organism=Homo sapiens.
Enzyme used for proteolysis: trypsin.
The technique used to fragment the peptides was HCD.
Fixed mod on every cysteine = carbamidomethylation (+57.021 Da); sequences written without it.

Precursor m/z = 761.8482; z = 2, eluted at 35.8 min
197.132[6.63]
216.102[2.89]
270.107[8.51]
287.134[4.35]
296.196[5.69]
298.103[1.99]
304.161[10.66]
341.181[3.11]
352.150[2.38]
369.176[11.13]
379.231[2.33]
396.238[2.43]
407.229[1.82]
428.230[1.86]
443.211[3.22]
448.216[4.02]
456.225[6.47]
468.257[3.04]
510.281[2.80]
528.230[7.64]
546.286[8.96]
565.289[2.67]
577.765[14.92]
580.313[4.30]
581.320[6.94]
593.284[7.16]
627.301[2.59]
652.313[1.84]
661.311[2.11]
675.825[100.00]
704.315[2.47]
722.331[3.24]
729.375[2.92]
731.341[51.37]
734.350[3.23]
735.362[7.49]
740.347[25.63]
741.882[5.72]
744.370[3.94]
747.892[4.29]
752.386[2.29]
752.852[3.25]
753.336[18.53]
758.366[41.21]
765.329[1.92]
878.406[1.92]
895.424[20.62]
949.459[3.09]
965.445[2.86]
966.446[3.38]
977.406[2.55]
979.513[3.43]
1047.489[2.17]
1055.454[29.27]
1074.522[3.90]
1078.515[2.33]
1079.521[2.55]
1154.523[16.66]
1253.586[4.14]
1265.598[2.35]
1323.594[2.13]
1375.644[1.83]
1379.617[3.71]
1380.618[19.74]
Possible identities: {"(carb)-EPVVCHPDLEER": 0.99}
Molecular formula: C63H99N19O23S; Calculated mass: 1521.6882 Da; Precursor error: -4.2 ppm; Matched intensity: 61%; Backbone bonds with an ion: 9 of 11; Protein: Tether containing UBX domain for GLUT4 (ASPSCR1, Q9BZE9); Measured neutral mass: 1521.682 Da
Assigned peaks:
675.83: y11²⁺
758.37: y6
1055.45: y8
895.42: y7
753.34: p-NH3²⁺
1154.52: y9
577.77: y9²⁺
369.18: b3
304.16: y2
546.29: y4
270.11: b2
528.23: y8²⁺
593.28: int. PVVCH
456.23: int. PVVC
296.20: int. PVV
287.13: y2-NH3
1253.59: y10
448.22: y7²⁺
341.18: a3
627.30: y10²⁺
977.41: b8
661.31: y5
878.41: y7-NH3
765.33: b6